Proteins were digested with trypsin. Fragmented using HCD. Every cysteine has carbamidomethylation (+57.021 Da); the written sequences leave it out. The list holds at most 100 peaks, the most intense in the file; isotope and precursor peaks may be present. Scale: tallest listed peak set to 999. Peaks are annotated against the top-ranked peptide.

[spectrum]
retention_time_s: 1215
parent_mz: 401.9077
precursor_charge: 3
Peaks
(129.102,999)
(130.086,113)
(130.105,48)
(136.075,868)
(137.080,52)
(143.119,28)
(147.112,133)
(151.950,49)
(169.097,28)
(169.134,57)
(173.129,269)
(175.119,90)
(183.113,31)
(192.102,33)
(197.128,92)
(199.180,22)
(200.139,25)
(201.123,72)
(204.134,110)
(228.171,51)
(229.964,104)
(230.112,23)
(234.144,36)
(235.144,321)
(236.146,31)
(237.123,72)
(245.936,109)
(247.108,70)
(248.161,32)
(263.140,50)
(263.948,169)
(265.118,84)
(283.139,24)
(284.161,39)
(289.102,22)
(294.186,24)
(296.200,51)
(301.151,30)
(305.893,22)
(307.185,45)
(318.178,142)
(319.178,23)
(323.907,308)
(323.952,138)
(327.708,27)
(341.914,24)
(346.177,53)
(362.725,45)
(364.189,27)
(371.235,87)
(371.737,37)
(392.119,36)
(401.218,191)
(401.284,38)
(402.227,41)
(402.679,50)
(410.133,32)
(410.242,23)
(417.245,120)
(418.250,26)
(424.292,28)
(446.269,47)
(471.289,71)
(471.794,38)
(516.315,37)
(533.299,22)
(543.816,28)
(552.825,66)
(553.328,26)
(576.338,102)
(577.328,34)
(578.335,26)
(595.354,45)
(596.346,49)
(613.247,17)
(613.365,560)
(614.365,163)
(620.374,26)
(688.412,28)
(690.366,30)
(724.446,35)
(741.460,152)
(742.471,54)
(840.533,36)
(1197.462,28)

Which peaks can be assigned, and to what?
y1 147.112
y2 204.134
y3 318.178
y4 417.245
y5 516.315
y6 613.365
y6 2+ 307.185
y7 741.460
y7 2+ 371.235
y8 840.533
y9 2+ 471.289
y10 2+ 552.825
b2 263.140
b3 364.189
b6 688.412
y1-H2O 129.102
y1-NH3 130.086
y3-NH3 301.151
y6-NH3 596.346
y7-NH3 724.446
y7-NH3 2+ 362.725
y10-H2O 2+ 543.816
b3-H2O 346.177
a2 235.144
PV-CO internal 169.134
TV-CO internal 173.129
TV-H2O internal 183.113
PV internal 197.128
TV internal 201.123
VK internal 228.171
YT-CO internal 237.123
YT-H2O internal 247.108
YT internal 265.118
PVV internal 296.200
PVVN internal 410.242
VKPV internal 424.292
immonium Y 136.075
y1-H2O isotope 130.105
immonium Y isotope 137.080
a2 isotope 236.146
y3 isotope 319.178
y7 2+ isotope 371.737
y4 isotope 418.250
y9 2+ isotope 471.794
y10 2+ isotope 553.328
y6 isotope 614.365

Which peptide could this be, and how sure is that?
VYTVKPVVNGK (0.99)

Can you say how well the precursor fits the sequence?
From the calculated m/z, 401.9080, an error of -0.9 ppm follows.

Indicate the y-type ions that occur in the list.
y1, y2, y3, y4, y5, y6, y7, y8, y9 and y10.